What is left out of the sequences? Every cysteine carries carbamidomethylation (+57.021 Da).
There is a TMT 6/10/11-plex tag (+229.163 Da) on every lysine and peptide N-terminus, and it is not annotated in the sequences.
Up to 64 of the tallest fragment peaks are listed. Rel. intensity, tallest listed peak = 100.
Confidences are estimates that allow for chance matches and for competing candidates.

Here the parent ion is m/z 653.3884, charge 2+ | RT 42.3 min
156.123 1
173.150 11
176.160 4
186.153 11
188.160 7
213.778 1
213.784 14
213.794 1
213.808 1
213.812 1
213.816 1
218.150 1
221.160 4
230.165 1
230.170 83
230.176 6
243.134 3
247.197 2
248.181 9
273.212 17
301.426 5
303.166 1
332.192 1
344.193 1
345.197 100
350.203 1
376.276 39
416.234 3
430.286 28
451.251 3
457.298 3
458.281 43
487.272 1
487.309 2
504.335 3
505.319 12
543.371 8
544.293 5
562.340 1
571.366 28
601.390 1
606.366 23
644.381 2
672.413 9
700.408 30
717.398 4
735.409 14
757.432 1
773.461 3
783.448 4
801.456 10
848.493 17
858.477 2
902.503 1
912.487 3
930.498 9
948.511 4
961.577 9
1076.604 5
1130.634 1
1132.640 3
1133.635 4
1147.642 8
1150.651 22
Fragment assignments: 376.276: y1, 505.319: y2, 606.366: y3, 735.409: y4, 848.493: y5, 961.577: y6, 345.197: b1, 458.281: b2, 571.366: b3, 700.408: b4, 801.456: b5, 930.498: b6, 487.309: y2-H2O, 717.398: y4-H2O, 416.234: y5-NH3++, 783.448: b5-H2O, 912.487: b6-H2O, 430.286: a2, 543.371: a3, 672.413: a4, 773.461: a5, 902.503: a6, 644.381: p-H2O++, 243.134: internal LE, 230.170: cleaved tag
Peptide: DILETEK
How sure: 99%
Mods: only the fixed ones | Molecular formula: C52[13C]8H102N10[15N]2O19 | Residues the ladder does not order: none

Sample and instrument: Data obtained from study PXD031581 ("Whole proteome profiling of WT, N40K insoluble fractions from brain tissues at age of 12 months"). Taxon: Mus musculus. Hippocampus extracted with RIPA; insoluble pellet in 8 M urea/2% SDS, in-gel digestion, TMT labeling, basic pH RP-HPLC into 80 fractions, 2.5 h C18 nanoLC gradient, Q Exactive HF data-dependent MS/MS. Sample conditions: run type: fraction series; material: hippocampus; time: 12 months of age; extract: RIPA-insoluble fraction (8 M urea, 2% SDS); tmt mix: wild type and N40K transgenic; fraction: 32. Proteolytic enzyme: trypsin. The mass spectrometer used was Q Exactive HF, with HCD as the fragmentation method.